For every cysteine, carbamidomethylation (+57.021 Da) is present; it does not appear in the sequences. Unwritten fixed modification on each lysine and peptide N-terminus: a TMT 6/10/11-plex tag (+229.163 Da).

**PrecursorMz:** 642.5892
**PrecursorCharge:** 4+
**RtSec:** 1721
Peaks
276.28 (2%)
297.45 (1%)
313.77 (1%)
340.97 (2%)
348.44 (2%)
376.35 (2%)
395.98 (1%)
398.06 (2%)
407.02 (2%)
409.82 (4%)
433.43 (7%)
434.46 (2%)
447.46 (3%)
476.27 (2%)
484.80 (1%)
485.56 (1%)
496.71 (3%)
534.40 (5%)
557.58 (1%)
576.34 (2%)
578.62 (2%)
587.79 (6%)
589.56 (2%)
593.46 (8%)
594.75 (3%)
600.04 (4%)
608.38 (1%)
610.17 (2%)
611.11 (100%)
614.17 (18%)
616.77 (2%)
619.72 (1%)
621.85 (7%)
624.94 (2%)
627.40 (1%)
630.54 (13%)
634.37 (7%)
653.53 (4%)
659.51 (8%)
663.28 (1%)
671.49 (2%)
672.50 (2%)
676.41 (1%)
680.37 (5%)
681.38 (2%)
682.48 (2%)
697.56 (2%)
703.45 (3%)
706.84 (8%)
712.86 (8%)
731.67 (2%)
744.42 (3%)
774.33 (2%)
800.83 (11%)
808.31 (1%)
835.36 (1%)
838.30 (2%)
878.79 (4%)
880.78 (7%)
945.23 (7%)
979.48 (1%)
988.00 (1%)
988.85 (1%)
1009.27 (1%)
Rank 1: SHDGSVGKPYICQSCGK
How sure: firm, 99%
Modifications: only the fixed ones
Chemical formula: C101[13C]12H182N27[15N]3O33S2
Calculated monoisotopic mass: 2566.3241 Da
Intensity explained: 24%
Backbone bonds with an ion: 7 of 16
Observed mass: 2566.328 Da
Labelled peaks: y(2) = 433.43, y(3) = 593.46, y(4) = 680.37, y(9)++ = 671.49, y(11)++ = 878.79, b(8)++ = 614.17, b(11)++ = 800.83, b(12)++ = 880.78, y(3)-NH3 = 576.34, b(15)-NH3+++ or b(15)-H2O+++ = 706.84, y(2) isotope = 434.46, y(4) isotope = 681.38

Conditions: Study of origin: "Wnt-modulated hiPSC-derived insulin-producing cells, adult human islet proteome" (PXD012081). Species sampled: Homo sapiens. The sample: run type: fraction series; material: hiPSC-derived pancreatic endocrine cells and adult pancreatic islets (mixed in TMT pool); extract: basic pH reversed-phase peptide fraction. Enzyme used for proteolysis: trypsin. Spectra were acquired by CID fragmentation; the instrument was Orbitrap Fusion. Fragment m/z values are accurate only to about 0.5.